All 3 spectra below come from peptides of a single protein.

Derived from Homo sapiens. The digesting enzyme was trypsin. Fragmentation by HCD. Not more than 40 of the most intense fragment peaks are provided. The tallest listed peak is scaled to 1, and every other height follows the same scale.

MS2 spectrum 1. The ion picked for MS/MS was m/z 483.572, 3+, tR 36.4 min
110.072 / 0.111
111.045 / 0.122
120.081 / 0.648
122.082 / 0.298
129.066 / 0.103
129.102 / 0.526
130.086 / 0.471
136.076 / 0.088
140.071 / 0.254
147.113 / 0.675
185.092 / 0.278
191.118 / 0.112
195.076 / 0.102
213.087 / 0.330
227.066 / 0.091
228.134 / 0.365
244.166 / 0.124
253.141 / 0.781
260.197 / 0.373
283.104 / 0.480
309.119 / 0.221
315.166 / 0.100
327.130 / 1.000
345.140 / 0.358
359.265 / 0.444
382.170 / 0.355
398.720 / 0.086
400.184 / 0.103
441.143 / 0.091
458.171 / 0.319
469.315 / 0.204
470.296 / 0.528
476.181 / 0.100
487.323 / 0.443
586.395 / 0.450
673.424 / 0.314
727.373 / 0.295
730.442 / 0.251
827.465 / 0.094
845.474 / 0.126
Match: ETNMQDGSVQVIK
How sure: 0.99
Peak annotations:
110.072 / 0.111 "n/a"
111.045 / 0.122 "n/a"
120.081 / 0.648 "n/a"
122.082 / 0.298 "n/a"
129.066 / 0.103 "n/a"
129.102 / 0.526 "y1-H2O"
130.086 / 0.471 "y1-NH3"
136.076 / 0.088 "n/a"
140.071 / 0.254 "n/a"
147.113 / 0.675 "y1"
185.092 / 0.278 "n/a"
191.118 / 0.112 "n/a"
195.076 / 0.102 "n/a"
213.087 / 0.330 "b2-H2O"
227.066 / 0.091 "n/a"
228.134 / 0.365 "internal VQ"
244.166 / 0.124 "y4^2"
253.141 / 0.781 "n/a"
260.197 / 0.373 "y2"
283.104 / 0.480 "n/a"
309.119 / 0.221 "n/a"
315.166 / 0.100 "internal SVQ"
327.130 / 1.000 "b3-H2O"
345.140 / 0.358 "b3"
359.265 / 0.444 "y3"
382.170 / 0.355 "n/a"
398.720 / 0.086 "n/a"
400.184 / 0.103 "n/a"
441.143 / 0.091 "n/a"
458.171 / 0.319 "b4-H2O"
469.315 / 0.204 "y4-H2O"
470.296 / 0.528 "y4-NH3"
476.181 / 0.100 "b4"
487.323 / 0.443 "y4"
586.395 / 0.450 "y5"
673.424 / 0.314 "y6"
727.373 / 0.295 "n/a"
730.442 / 0.251 "y7"
827.465 / 0.094 "y8-H2O"
845.474 / 0.126 "y8"

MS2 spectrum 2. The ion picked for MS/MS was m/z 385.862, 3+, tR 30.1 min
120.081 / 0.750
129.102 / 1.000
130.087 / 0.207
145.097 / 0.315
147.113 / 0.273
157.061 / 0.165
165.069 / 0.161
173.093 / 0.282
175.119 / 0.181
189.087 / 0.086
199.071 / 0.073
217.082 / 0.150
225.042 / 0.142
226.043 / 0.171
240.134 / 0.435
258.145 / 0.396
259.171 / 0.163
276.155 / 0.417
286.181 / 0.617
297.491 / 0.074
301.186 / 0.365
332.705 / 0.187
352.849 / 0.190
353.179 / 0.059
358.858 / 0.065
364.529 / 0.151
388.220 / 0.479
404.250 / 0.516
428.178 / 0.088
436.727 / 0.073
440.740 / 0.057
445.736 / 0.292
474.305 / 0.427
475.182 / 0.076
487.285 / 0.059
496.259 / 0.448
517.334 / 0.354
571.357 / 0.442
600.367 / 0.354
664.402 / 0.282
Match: M(ox)QSEFIKEK
How sure: 0.99
Peak annotations:
120.081 / 0.750 "imm F"
129.102 / 1.000 "y1-H2O"
130.087 / 0.207 "y1-NH3"
145.097 / 0.315 "n/a"
147.113 / 0.273 "y1"
157.061 / 0.165 "n/a"
165.069 / 0.161 "n/a"
173.093 / 0.282 "n/a"
175.119 / 0.181 "n/a"
189.087 / 0.086 "internal SE-CO"
199.071 / 0.073 "internal SE-H2O"
217.082 / 0.150 "internal SE"
225.042 / 0.142 "n/a"
226.043 / 0.171 "n/a"
240.134 / 0.435 "n/a"
258.145 / 0.396 "y2-H2O"
259.171 / 0.163 "y4^2"
276.155 / 0.417 "y2"
286.181 / 0.617 "n/a"
297.491 / 0.074 "n/a"
301.186 / 0.365 "n/a"
332.705 / 0.187 "y5^2"
352.849 / 0.190 "n/a"
353.179 / 0.059 "n/a"
358.858 / 0.065 "n/a"
364.529 / 0.151 "prec-CH4SO^3"
388.220 / 0.479 "y6-H2O^2"
404.250 / 0.516 "y3"
428.178 / 0.088 "b4-CH4SO"
436.727 / 0.073 "n/a"
440.740 / 0.057 "y7^2"
445.736 / 0.292 "n/a"
474.305 / 0.427 "n/a"
475.182 / 0.076 "n/a"
487.285 / 0.059 "n/a"
496.259 / 0.448 "y8-NH3^2"
517.334 / 0.354 "y4"
571.357 / 0.442 "n/a"
600.367 / 0.354 "n/a"
664.402 / 0.282 "y5"

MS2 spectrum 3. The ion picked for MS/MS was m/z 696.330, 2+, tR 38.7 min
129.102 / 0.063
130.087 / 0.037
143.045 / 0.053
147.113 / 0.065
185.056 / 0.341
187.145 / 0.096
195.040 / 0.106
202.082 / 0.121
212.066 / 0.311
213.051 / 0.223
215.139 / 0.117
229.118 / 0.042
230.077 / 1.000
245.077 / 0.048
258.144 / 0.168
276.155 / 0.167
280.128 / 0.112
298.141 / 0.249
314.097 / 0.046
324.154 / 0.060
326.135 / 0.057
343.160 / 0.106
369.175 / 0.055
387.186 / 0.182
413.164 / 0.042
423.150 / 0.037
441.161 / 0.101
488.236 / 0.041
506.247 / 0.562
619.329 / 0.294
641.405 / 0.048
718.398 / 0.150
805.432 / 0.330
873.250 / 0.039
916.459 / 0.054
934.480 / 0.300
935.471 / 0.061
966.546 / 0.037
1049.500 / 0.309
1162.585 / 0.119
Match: DNLN(deam)ESVITEEK
How sure: 0.99
Peak annotations:
129.102 / 0.063 "y1-H2O"
130.087 / 0.037 "y1-NH3"
143.045 / 0.053 "n/a"
147.113 / 0.065 "y1"
185.056 / 0.341 "n/a"
187.145 / 0.096 "internal IT-CO"
195.040 / 0.106 "n/a"
202.082 / 0.121 "a2"
212.066 / 0.311 "b2-H2O"
213.051 / 0.223 "b2-NH3"
215.139 / 0.117 "internal IT"
229.118 / 0.042 "internal LN(deam)"
230.077 / 1.000 "b2"
245.077 / 0.048 "internal N(deam)E"
258.144 / 0.168 "y2-H2O"
276.155 / 0.167 "y2"
280.128 / 0.112 "n/a"
298.141 / 0.249 "n/a"
314.097 / 0.046 "n/a"
324.154 / 0.060 "n/a"
326.135 / 0.057 "b3-NH3"
343.160 / 0.106 "b3"
369.175 / 0.055 "n/a"
387.186 / 0.182 "y3-H2O"
413.164 / 0.042 "n/a"
423.150 / 0.037 "n/a"
441.161 / 0.101 "b4-NH3"
488.236 / 0.041 "y4-H2O"
506.247 / 0.562 "y4"
619.329 / 0.294 "y5"
641.405 / 0.048 "n/a"
718.398 / 0.150 "y6"
805.432 / 0.330 "y7"
873.250 / 0.039 "n/a"
916.459 / 0.054 "y8-H2O"
934.480 / 0.300 "y8"
935.471 / 0.061 "n/a"
966.546 / 0.037 "n/a"
1049.500 / 0.309 "y9"
1162.585 / 0.119 "y10"

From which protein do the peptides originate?
Protein kintoun (DNAAF2, Q9NVR5).

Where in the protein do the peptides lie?
MQSEFIKEK (750-758), DNLNESVITEEK (768-779), ETNMQDGSVQVIK (806-818).

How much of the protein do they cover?
Of 837 residues, they cover 34 (4%).